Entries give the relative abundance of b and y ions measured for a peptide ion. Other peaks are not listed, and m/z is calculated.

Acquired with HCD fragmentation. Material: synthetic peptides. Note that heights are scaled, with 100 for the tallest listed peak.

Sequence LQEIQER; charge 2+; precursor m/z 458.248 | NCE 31
674.35 | 100 [y5],
802.41 | 29 [y6],
175.12 | 26 [y1],
545.30 | 22 [y4],
242.15 | 21 [b2],
432.22 | 17 [y3],
304.16 | 7 [y2],
371.19 | 5 [b3],
741.38 | 4 [b6],
273.16 | 3 [y4^2+]

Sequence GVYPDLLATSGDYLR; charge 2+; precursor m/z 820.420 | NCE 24
660.84 | 100 [y12^2+],
742.38 | 60 [y13^2+],
882.43 | 41 [y8],
1320.68 | 34 [y12],
811.39 | 27 [y7],
995.52 | 22 [y9],
710.35 | 14 [y6],
320.16 | 10 [b3],
758.41 | 10 [b7],
623.31 | 9 [y5],
645.32 | 9 [b6],
829.45 | 5 [b8],
1108.60 | 5 [y10],
1223.63 | 5 [y11],
451.27 | 4 [y3],
157.10 | 3 [b2],
175.12 | 2 [y1],
566.29 | 2 [y4],
930.49 | 2 [b9],
1483.74 | 2 [y13],
288.20 | 1 [y2],
417.21 | 1 [b4]

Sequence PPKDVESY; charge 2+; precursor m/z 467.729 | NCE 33
182.08 | 100 [y1],
269.11 | 61 [y2],
666.35 | 51 [b6],
438.23 | 31 [b4],
753.38 | 31 [b7],
837.40 | 27 [y7],
537.30 | 17 [b5],
377.19 | 12 [b7^2+],
323.21 | 11 [b3],
195.11 | 3 [b2],
419.20 | 3 [y7^2+],
740.35 | 3 [y6],
333.68 | 2 [b6^2+]

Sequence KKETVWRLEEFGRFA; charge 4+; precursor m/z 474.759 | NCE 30
655.84 | 100 [y10^2+],
450.25 | 67 [y4],
597.31 | 34 [y5],
650.36 | 23 [b10^2+],
585.84 | 15 [b9^2+],
129.10 | 14 [b2^2+],
562.80 | 11 [y9^2+],
299.16 | 8 [y5^2+],
705.37 | 8 [y11^2+],
393.22 | 7 [y3],
726.36 | 7 [y6],
237.12 | 4 [y2],
487.29 | 4 [b4],
293.68 | 3 [b5^2+],
386.24 | 3 [b3],
390.89 | 3 [b9^3+],
257.20 | 2 [b2],
433.91 | 2 [b10^3+],
464.77 | 2 [b7^2+],
521.31 | 2 [b8^2+],
589.98 | 2 [y14^3+],
755.89 | 2 [y12^2+],
820.41 | 2 [y13^2+]

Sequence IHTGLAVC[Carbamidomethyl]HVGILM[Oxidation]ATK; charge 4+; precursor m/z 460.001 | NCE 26
573.29 | 100 [y10^2+],
522.30 | 42 [b5],
622.83 | 40 [y11^2+],
466.23 | 36 [y4],
629.84 | 36 [b12^2+],
593.34 | 33 [b6],
658.35 | 28 [y12^2+],
251.15 | 25 [b2],
409.22 | 24 [b4],
749.42 | 23 [y7],
319.20 | 20 [y3],
564.30 | 18 [b16^3+],
579.32 | 18 [y5],
493.28 | 17 [y9^2+],
248.16 | 14 [y2],
290.16 | 12 [y5^2+],
848.49 | 11 [y8],
686.38 | 10 [b13^2+],
147.11 | 8 [y1],
415.55 | 7 [y11^3+],
985.55 | 6 [y9],
352.20 | 5 [b3],
544.79 | 4 [b10^2+],
692.40 | 4 [y6],
439.23 | 3 [y12^3+],
233.62 | 2 [y4^2+],
297.17 | 2 [b6^2+],
852.44 | 2 [b8]

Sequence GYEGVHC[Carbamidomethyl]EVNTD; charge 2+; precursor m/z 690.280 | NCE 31
235.09 | 100 [y2],
1031.43 | 97 [b9],
932.36 | 72 [b8],
1145.47 | 70 [b10],
221.09 | 51 [b2],
643.28 | 32 [b6],
349.14 | 16 [y3],
803.31 | 14 [b7],
134.04 | 12 [y1],
623.76 | 11 [b11^2+],
350.13 | 10 [b3],
1030.43 | 10 [y9],
407.16 | 7 [b4],
874.34 | 7 [y7],
1159.47 | 6 [y10],
466.68 | 5 [b8^2+],
506.22 | 5 [b5]